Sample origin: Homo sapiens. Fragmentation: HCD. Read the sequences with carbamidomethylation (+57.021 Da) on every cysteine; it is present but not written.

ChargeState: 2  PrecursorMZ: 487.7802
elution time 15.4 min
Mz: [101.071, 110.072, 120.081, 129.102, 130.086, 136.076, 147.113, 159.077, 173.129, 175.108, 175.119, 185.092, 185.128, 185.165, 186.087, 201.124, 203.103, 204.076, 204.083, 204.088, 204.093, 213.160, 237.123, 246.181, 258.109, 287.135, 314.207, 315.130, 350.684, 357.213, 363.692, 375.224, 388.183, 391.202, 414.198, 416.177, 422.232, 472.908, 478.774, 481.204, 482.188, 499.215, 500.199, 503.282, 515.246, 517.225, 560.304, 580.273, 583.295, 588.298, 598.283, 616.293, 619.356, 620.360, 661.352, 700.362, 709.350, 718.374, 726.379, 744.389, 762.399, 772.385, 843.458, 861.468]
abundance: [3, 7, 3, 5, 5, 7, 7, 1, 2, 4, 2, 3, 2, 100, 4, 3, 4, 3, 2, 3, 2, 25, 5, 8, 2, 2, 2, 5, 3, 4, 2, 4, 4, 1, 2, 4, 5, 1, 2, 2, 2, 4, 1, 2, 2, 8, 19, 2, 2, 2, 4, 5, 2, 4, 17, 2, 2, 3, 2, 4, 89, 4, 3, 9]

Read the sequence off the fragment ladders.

The 2+ precursor at m/z 487.7802 corresponds to a neutral mass of 973.546 Da.

Beginning at water plus a proton (19.018), read the y ions from the C-terminus:
y1 147.113: +128.095 = K
y2 246.181: +99.068 = V
y3 375.224: +129.043 = E
y4 503.282: +128.058 = Q
y5 560.304: +57.022 = G
y6 661.352: +101.048 = T
y7 762.399: +101.047 = T
y8 861.468: +99.069 = V
Between the last y ion and the whole peptide (MH+): 113.09 = L/I

Series: b; read from: N-terminus; start: a proton (1.007):
b2 213.160: +212.153 = a gap, perhaps L/I + V
b3 314.207: +101.047 = T

The peptide matched here is LVTTGQEVK; its mass is calculated as 973.544 Da. Telling L from I takes more than these masses.

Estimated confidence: 0.99
Labelled peaks: 147.113 = y1 | 246.181 = y2 | 375.224 = y3 | 503.282 = y4 | 560.304 = y5 | 661.352 = y6 | 762.399 = y7 | 861.468 = y8 | 213.160 = b2 | 314.207 = b3 | 129.102 = y1-H2O | 130.086 = y1-NH3 | 357.213 = y3-H2O | 744.389 = y7-H2O | 843.458 = y8-H2O | 422.232 = y8-H2O²⁺ | 185.165 = a2 | 478.774 = precursor-H2O²⁺ | 159.077 = int TG | 173.129 = int VT-CO | 175.108 = int TT-CO | 185.092 = int TT-H2O | 186.087 = int GQ | 201.124 = int VT | 203.103 = int TT | 258.109 = int QE | 287.135 = int TGQ | 315.130 = int GQE | 388.183 = int TTGQ | 414.198 = int GQEV | 416.177 = int TGQE | 101.071 = immonium Q